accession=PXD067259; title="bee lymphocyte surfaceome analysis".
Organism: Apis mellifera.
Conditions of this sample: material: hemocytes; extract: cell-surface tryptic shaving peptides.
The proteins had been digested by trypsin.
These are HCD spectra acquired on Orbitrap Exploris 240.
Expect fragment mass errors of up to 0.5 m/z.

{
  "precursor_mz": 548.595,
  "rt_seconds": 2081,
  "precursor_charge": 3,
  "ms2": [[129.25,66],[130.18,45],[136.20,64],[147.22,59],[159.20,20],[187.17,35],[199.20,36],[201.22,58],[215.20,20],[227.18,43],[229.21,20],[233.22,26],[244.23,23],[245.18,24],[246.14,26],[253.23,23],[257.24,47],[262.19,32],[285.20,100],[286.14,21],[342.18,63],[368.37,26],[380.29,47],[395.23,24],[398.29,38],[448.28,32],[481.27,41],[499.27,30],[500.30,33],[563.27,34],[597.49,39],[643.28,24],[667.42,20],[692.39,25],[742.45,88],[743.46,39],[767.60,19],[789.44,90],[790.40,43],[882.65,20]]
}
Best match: HFLTQDLPEDWDK 99%
PTMs: none
Monoisotopic mass: 1642.7627 Da
Matched intensity: 58%
Backbone bonds with an ion: 10 of 12
Measured neutral mass: 1642.763 Da
Residues the ladder does not order: H1-F2, Q5-D6
Assigned peaks: {"129.25": "y1-H2O", "147.22": "y1", "159.20": "immonium W", "244.23": "y2-H2O", "245.18": "y2-NH3", "257.24": "a2", "262.19": "y2", "285.20": "b2", "380.29": "b3-H2O", "395.23": "y6++", "398.29": "b3", "448.28": "y3", "481.27": "b4-H2O", "499.27": "b4", "563.27": "y4", "692.39": "y5", "742.45": "b6", "743.46": "b6 13C", "789.44": "y6", "790.40": "y6 13C"}